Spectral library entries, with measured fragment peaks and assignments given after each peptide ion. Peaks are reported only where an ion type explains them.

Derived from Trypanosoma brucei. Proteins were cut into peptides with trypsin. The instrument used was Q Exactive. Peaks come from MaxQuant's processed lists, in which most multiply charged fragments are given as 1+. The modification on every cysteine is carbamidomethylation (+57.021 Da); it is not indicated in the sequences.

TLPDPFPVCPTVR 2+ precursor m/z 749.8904
120.081	23	imm. F
133.043	1	imm. C(cam)
173.128	2	internal-TV-CO
175.119	9	y1
185.093	6	internal-PD-CO
187.145	16	a2
197.129	3	b2-H2O
201.124	1	internal-TV
213.087	18	internal-PD
215.139	7	b2
217.133	16	internal-PF-CO
245.129	11	internal-PF
310.140	2	internal-PDP
457.209	5	internal-PDPF
472.285	2	y4
488.255	1	y8(2+)
632.317	6	y5
642.827	2	y11(2+)
731.390	1	y6
828.440	100	y7
975.507	2	y8
1072.563	45	y9
1284.619	3	y11
Match confidence: 99%

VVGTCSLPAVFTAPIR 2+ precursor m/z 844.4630
120.081	7	imm. F
133.043	2	imm. C(cam)
141.102	1	internal-PA-CO
159.077	2	internal-GT
169.097	2	internal-PA
171.113	1	internal-AV
171.149	9	a2
173.128	1	internal-SL-CO
175.119	4	y1
199.144	5	b2
201.124	2	internal-SL
256.166	1	b3
268.165	1	internal-PAV
339.202	1	b4-H2O
361.155	1	internal-CSL
368.232	2	y3-NH3
385.255	5	y3
557.338	1	y5
704.405	8	y6
803.476	2	y7
874.513	1	y8
971.569	100	y9
1084.641	4	y10
1171.672	6	y11
1331.702	12	y12
1489.773	4	y14
Match confidence: 99%

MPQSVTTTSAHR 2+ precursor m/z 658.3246
101.072	17	imm. Q
104.053	18	imm. M
110.072	14	imm. H
175.119	15	y1
198.124	4	internal-PQ-CO
201.106	9	a2
201.123	2	internal-VT
226.119	31	internal-PQ
229.100	6	b2
295.139	4	internal-PQS-H2O
312.180	2	y2
313.151	8	internal-PQS
339.152	2	b3-H2O
357.160	19	b3
387.192	2	y7(2+)
412.221	3	internal-PQSV
426.179	5	b4-H2O
444.193	5	b4
470.247	11	y4
535.273	18	y10-H2O(2+)
535.766	13	y10-NH3(2+)
649.319	5	precursor-H2O(2+)
672.346	23	y6
773.390	100	y7
872.457	42	y8
942.470	2	y9-NH3
959.492	97	y9
1070.523	4	y10-NH3
1087.555	29	y10
1167.572	11	y11-NH3
1184.601	71	y11
1315.637	48	precursor
Match confidence: 99%

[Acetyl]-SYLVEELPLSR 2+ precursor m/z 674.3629
136.076	81	imm. Y
175.119	38	y1
275.101	70	b2-H2O
293.112	28	b2
378.202	6	a3
406.198	60	b3
472.290	64	y4
505.264	10	b4
714.411	13	y6
843.454	100	y7
942.522	46	y8
Match confidence: 99%